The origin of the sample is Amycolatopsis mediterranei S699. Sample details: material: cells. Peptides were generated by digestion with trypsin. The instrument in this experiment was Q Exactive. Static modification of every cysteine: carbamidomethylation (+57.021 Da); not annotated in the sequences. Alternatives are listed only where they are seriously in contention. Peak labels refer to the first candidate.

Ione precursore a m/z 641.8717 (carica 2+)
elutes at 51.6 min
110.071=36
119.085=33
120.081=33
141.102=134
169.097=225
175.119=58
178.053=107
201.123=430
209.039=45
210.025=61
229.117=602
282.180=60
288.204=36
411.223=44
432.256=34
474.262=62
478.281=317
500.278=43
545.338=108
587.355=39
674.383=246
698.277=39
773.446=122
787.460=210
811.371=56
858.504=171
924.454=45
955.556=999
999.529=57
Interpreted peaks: 141.102 int(PA-CO) | 169.097 int(PA) | 175.119 y1 | 201.123 a2 | 229.117 b2 | 282.180 int(PAI) | 411.223 int(PAIE) | 432.256 y4 | 478.281 y9^2+ | 545.338 y5 | 674.383 y6 | 787.460 y7 | 858.504 y8 | 955.556 y9
Possible identities: {"DLVPAIELAVSR": "99%"}
Chemical formula: C57H99N15O18 | Monoisotopic mass: 1281.7293 Da | Intensity explained: 82% | Cleavages seen: 8 of 11 | Taxon: Amycolatopsis mediterranei | Neutral mass: 1281.729 Da | Residues whose order the peaks leave open: D1-L2, A9-S11
Further peaks fit a co-eluting peptide: WHSTGELLPESVLGELR/3 at m/z 641.67, with 288.204 y2 | 474.262 y4 | 773.446 y7 | 811.371 b7 | 924.454 b8